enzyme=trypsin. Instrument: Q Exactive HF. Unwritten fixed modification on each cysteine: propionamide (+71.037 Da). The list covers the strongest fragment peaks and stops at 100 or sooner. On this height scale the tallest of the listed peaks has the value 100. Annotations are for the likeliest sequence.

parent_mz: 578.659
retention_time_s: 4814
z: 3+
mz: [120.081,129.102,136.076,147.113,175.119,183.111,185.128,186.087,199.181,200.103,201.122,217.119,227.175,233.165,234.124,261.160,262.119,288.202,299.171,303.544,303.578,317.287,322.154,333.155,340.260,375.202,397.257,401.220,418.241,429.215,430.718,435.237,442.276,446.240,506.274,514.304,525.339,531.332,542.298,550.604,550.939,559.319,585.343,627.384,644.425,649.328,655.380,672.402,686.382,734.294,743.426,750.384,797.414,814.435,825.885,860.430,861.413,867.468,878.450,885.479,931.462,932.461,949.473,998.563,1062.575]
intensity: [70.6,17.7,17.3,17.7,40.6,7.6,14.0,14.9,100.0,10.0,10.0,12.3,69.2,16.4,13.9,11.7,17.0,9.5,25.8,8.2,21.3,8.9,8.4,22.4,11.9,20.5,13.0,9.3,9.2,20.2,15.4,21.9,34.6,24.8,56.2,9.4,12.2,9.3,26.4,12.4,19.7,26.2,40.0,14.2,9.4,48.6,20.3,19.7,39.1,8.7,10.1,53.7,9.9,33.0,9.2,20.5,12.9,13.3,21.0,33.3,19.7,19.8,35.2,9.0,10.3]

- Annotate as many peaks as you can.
  120.081 immonium F | 175.119 y1 | 185.128 LA internal | 186.087 AN internal | 199.181 a2 | 200.103 AQ internal | 227.175 b2 | 233.165 FL-CO internal | 234.124 NF-CO internal | 261.160 FL internal | 262.119 NF internal | 299.171 LAN internal | 322.154 y2 | 333.155 ANF internal | 340.260 b3 | 375.202 NFL internal | 430.718 y7-H2O 2+ | 435.237 y3 | 442.276 y4-CH4SO | 446.240 LANF internal | 506.274 y4 | 525.339 b5 | 649.328 y5 | 655.380 b6-NH3 | 672.402 b6 | 686.382 y6-CH4SO | 750.384 y6 | 814.435 y7-CH4SO | 860.430 y7-H2O | 861.413 y7-NH3 | 878.450 y7 | 885.479 y8-CH4SO | 931.462 y8-H2O | 932.461 y8-NH3 | 949.473 y8 | 998.563 y9-CH4SO

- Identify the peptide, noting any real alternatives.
  1) ILLANFLAQTE[Methyl]ALM[Oxidation]R (very likely, 90%)

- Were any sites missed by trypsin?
  It has none.

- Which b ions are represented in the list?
  b2, b3, b5 and b6.

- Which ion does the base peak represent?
  The peak at m/z 199.181 comes from a2, that is, the first 2 residues (IL), charge 1+, minus CO.